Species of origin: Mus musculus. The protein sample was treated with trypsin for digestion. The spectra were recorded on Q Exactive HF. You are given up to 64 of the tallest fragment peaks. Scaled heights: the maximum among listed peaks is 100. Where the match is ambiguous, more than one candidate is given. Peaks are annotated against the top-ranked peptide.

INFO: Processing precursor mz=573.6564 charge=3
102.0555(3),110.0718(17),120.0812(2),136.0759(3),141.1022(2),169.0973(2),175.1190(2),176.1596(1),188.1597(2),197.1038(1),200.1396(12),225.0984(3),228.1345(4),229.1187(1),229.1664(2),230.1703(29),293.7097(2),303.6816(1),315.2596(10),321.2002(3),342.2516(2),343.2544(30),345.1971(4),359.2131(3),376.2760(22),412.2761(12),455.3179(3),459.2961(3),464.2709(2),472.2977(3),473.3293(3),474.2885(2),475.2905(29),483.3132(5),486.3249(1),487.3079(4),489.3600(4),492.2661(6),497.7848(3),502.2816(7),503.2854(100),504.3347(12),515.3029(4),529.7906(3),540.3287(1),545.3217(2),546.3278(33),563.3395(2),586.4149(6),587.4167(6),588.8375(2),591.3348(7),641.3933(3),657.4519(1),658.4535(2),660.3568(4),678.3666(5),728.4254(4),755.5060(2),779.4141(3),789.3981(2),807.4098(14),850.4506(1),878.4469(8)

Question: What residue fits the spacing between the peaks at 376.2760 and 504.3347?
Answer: The residue matching the gap of 128.0587 is glutamine (Q), residue mass 128.0586.

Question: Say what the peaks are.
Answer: y1 = 376.28, y2 = 504.33, y3 = 641.39, y3^2+ = 321.20, y4 = 728.43, b1 = 345.20, b2 = 492.27, b3 = 591.33, b4 = 678.37, b5 = 807.41, b6 = 878.45, y2-18 = 486.32, y2-17 = 487.31, b4-18 = 660.36, b5-18 = 789.40, a2 = 464.27, a3 = 563.34, a5 = 779.41, a6 = 850.45, Imm-E = 102.06, Imm-H = 110.07, Imm-F = 120.08, cleaved tag = 230.17

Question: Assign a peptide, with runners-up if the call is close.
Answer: (tmt)-DFVSEAISHQK(tmt)
How sure: 99%

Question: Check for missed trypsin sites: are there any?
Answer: The peptide contains none.

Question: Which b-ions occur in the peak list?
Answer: b1, b2, b3, b4, b5 and b6.

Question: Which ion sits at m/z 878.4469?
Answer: m/z 878.4469: b6, the first 6 residues (DFVSEA), charge 1+.

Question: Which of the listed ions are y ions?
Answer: y1, y2, y3 and y4.